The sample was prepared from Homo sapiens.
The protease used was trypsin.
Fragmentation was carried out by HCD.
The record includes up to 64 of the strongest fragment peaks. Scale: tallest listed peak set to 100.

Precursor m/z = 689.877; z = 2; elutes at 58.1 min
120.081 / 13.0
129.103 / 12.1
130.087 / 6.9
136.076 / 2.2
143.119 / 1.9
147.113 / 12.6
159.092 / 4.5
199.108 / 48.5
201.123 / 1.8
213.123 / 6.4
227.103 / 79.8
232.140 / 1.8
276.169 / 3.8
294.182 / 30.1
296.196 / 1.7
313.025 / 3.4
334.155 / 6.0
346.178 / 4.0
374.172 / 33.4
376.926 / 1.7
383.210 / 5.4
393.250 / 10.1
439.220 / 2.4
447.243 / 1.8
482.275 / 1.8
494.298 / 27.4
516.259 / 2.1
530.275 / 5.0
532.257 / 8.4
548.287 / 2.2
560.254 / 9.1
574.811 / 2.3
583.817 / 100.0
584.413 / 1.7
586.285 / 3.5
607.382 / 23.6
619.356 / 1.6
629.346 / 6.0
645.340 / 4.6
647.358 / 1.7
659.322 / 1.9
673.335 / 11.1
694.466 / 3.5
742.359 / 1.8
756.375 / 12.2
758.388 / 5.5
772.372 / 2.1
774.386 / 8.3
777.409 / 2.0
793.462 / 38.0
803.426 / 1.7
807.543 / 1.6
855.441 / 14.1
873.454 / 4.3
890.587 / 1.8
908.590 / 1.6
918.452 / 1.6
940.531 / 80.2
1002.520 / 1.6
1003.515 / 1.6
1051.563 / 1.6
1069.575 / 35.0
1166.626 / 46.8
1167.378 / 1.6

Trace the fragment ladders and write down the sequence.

Precursor: m/z 689.877; charge: 2+; neutral mass: 1377.739 Da.

We read the y series from the C-terminus, starting from water plus a proton (19.018):
y1 147.113: +128.095 = K
y2 294.182: +147.069 = F
y3 393.250: +99.068 = V
y4 494.298: +101.048 = T
y5 607.382: +113.084 = L/I
y6 793.462: +186.080 = W
y7 940.531: +147.069 = F
y8 1069.575: +129.044 = E
y9 1166.626: +97.051 = P
Intact peptide (MH+) less the final y ion: 212.12 = an open gap

b ladder, read from the N-terminal end, beginning with a proton (1.007):
b 213.123: +212.116 = an open gap
b 439.220: +226.097 = a gap that could be E + P
b 586.285: +147.065 = F
b 772.372: +186.087 = W

Result: <212.116>PEFWLTVFK, incomplete where a mass is shown. Any L could be I.

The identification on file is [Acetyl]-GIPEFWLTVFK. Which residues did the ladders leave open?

[Acetyl]-GI accounts for the 212.116 gap (calc. 212.116).
The peptide's calculated mass is 1377.733 Da.

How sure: high
Fragment annotation: y9(2+) 583.817; y7 940.531; int PE 227.103; int PE-28 199.108; y9 1166.626; y6 793.462; y8 1069.575; int PEF 374.172; y2 294.182; y4 494.298; y5 607.382; immonium F 120.081; y1 147.113; y1-18 129.103; int PEFWL 673.335; y3 393.250; int PEFW 560.254; int PEFWLT 774.386; y1-17 130.087; b2 213.123; int FW 334.155; immonium W 159.092; y2-18 276.169; b5 586.285; b4 439.220; y9-18(2+) 574.811; int FWLT 548.287; b6 772.372; int TV 201.123; int FWL 447.243; y8-18 1051.563